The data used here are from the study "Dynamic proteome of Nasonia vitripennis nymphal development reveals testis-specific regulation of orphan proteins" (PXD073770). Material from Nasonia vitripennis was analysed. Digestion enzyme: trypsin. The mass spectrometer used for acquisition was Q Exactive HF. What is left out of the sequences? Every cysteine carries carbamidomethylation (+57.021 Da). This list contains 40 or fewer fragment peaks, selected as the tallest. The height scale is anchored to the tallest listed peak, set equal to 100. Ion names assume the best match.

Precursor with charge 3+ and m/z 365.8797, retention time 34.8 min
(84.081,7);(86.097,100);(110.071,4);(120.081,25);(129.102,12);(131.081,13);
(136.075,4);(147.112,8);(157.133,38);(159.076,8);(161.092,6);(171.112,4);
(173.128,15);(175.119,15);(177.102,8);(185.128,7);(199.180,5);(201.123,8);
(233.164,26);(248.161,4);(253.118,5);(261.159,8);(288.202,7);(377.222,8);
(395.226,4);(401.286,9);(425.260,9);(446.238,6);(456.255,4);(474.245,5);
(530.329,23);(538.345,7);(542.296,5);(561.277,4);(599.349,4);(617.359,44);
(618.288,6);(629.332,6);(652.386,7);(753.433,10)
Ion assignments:
175.119: y1
288.202: y2
425.260: y3
538.345: y4
652.386: y5
753.433: y6
377.222: y6++
456.255: y8++
185.128: b2
261.159: y4-NH3++
157.133: a2
131.081: internal SA-CO
159.076: internal SA
173.128: internal IS-CO
201.123: internal IS
86.097: imm L/I
110.071: imm H
Proposed peptides:
1. AISATNLHLR - 99%
Matched intensity: 54%
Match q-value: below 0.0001
Measured neutral mass: 1094.617 Da
Residues whose order the peaks leave open: A1-I2, S3-A4